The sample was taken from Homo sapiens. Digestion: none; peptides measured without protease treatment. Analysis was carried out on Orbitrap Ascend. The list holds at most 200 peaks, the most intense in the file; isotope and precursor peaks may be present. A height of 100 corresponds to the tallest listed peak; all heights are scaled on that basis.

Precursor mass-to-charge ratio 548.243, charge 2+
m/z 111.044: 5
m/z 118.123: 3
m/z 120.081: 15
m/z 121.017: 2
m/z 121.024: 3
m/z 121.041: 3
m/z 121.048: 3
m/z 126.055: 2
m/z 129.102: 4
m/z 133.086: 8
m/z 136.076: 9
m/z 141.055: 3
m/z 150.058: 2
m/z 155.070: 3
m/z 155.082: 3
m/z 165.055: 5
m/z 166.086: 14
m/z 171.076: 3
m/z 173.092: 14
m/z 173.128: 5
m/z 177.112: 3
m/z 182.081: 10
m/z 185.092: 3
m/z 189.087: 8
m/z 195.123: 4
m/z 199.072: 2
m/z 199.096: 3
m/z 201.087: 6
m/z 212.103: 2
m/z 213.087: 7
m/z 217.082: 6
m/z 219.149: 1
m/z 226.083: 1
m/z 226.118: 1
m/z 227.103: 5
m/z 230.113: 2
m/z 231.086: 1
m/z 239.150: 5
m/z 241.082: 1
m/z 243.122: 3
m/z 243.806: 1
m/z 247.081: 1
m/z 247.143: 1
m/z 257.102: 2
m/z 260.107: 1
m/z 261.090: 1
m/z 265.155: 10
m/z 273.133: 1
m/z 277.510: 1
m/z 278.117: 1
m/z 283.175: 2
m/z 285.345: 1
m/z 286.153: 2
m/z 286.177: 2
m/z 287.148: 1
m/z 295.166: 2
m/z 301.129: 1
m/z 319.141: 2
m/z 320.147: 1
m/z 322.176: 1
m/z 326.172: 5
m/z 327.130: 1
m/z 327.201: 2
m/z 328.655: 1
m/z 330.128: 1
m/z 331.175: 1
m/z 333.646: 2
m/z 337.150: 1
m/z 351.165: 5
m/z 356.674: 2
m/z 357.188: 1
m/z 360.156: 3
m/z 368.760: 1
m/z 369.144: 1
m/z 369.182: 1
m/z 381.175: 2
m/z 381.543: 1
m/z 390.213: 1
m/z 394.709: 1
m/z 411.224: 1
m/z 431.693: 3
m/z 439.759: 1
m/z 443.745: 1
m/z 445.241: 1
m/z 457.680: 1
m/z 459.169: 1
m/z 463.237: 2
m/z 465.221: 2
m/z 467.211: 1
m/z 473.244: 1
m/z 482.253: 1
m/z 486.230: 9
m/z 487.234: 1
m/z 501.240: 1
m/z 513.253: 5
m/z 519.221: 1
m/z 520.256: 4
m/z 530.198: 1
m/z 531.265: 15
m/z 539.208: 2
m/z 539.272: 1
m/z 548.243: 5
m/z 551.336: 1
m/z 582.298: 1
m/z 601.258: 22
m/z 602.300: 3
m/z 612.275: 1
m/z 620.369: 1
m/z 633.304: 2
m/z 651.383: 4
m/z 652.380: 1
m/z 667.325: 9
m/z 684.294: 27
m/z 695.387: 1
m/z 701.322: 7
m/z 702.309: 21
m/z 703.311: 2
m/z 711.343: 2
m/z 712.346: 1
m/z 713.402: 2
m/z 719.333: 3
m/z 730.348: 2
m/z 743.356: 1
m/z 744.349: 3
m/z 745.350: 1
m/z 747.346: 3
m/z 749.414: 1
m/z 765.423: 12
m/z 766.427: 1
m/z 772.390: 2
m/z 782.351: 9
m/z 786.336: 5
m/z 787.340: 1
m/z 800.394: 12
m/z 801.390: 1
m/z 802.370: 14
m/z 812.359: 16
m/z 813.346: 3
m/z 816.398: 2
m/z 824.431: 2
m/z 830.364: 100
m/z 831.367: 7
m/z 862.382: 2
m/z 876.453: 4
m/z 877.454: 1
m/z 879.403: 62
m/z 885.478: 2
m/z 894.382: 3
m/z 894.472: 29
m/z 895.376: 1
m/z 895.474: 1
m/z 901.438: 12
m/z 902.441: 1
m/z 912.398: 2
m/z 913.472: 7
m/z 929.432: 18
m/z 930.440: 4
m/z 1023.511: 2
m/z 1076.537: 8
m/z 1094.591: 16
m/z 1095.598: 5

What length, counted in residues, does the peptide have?
The peptide is 10 residues long.

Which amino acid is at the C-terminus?
The residue is methionine (M).

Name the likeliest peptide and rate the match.
SEPDFGGKQM
P(correct): 99%

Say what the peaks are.
y8 879.403; imm(F) 120.081; y7 782.351; y6 667.325; a2 189.087; b2 217.082; parent^2+ 548.243; y5 520.256; y8-17^2+ 431.693; y1 150.058; b2-18 199.072; y8-17 862.382; y4 463.237; y2 278.117; y2-18 260.107; y2-17 261.090
Probable second peptide in the scan: AEENTRVLY [z=2] - y1 182.081; b2 201.087; y2 295.166; b3 330.128; y5 651.383; b6 701.322; y6 765.423; b7 800.394; y7 894.472; b8 913.472; y8 1023.511